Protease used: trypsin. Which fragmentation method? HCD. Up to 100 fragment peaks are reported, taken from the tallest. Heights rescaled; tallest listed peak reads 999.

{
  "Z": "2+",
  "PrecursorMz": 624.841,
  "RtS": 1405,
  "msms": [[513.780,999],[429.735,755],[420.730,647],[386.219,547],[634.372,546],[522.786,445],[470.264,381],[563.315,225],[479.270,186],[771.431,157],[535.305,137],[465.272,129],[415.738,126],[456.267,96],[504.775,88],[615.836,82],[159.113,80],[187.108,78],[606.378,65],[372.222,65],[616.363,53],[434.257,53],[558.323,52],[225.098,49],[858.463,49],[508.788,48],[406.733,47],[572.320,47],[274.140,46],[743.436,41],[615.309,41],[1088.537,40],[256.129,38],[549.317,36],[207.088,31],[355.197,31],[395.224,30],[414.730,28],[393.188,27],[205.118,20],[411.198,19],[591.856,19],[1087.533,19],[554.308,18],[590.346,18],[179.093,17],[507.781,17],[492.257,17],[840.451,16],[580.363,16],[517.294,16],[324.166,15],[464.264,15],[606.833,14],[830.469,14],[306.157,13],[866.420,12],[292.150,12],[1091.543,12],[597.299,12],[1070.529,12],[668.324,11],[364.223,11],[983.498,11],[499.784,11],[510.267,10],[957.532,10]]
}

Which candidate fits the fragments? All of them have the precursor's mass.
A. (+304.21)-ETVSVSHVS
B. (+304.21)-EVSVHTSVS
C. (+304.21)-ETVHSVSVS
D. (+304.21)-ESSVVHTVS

(+304.21)-ETVHSVSVS, listed as C.

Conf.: 0.99
Peak labels:
187.108 y2-H2O
205.118 y2
207.088 internal-HS-H2O
225.098 internal-HS
274.140 y3-H2O
292.150 y3
306.157 internal-VHS-H2O
324.166 internal-VHS
386.219 b4++
411.198 internal-HSVS
420.730 b5-H2O++
429.735 b5++
434.257 b1
470.264 b6-H2O++
479.270 b6++
513.780 b7-H2O++
517.294 b2-H2O
522.786 b7++
535.305 b2
563.315 b8-H2O++
572.320 b8++
597.299 y6-H2O
606.378 a3
615.309 y6
615.836 parent-H2O++
616.363 b3-H2O
634.372 b3
743.436 a4
771.431 b4
830.469 a5
840.451 b5-H2O
858.463 b5
957.532 b6